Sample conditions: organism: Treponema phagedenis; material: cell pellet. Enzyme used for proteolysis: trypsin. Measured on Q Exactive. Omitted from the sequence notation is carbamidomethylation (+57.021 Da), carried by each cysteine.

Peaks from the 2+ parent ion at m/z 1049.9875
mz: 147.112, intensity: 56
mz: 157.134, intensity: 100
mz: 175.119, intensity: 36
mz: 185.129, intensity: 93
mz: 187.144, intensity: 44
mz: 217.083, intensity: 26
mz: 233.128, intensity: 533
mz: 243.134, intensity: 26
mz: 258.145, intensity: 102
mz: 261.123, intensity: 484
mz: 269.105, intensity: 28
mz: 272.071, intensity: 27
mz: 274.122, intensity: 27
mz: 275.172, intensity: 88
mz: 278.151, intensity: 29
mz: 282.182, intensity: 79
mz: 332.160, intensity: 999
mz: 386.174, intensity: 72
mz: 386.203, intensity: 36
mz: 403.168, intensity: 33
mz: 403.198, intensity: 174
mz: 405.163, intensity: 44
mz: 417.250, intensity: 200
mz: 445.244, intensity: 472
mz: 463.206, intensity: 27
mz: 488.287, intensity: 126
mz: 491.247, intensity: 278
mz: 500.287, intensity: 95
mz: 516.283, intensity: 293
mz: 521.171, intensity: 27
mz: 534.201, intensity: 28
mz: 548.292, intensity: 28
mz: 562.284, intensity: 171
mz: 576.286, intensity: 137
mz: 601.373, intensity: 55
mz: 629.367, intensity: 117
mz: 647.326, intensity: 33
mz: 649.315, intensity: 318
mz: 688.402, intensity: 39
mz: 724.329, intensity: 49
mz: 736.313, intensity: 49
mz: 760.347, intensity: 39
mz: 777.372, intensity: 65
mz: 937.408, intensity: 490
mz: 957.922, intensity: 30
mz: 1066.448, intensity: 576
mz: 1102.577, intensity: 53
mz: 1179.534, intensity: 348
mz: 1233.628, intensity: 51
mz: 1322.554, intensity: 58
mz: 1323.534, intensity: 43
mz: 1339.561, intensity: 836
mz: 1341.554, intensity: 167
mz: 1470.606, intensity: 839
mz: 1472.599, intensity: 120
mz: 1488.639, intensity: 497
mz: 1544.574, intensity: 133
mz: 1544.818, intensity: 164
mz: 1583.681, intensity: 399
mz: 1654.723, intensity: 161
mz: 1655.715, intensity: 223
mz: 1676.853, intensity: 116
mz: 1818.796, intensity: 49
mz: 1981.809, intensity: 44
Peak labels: 147.11: y1, 157.13: a2, 185.13: b2, 217.08: int SE, 233.13: int PY-28, 243.13: int IE, 258.15: y2-17, 261.12: int PY, 274.12: int CI, 275.17: y2, 282.18: b3, 332.16: int PYA, 386.20: y3-18, 403.17: int CIE, 405.16: int LMC, 417.25: a4, 445.24: b4, 488.29: a5, 491.25: y4, 516.28: b5, 534.20: int MCIE, 562.28: y5, 576.29: int PYALM, 601.37: a6, 629.37: b6, 649.32: y6, 736.31: int PYALMC, 760.35: y7-17, 777.37: y7, 937.41: y8, 957.92: y16(2+), 1066.45: y9, 1179.53: y10, 1339.56: y11, 1470.61: y12, 1583.68: y13, 1654.72: y14, 1655.72: y14 isotope
Proposed sequence: ALPYALMCIECQSASEQK - almost certain
Modified residues: only the fixed ones
Chemical formula: C88H143N23O30S3
Monoisotopic mass: 2097.9533 Da
Error: +3.4 ppm
Matched intensity: 80%
Bond coverage: 15 of 17
Source protein: C4-type zinc finger protein, DksA/TraR family (FUT82_03930, A0A0B7GXE2)
Location: 99-116
Observed mass: 2097.960 Da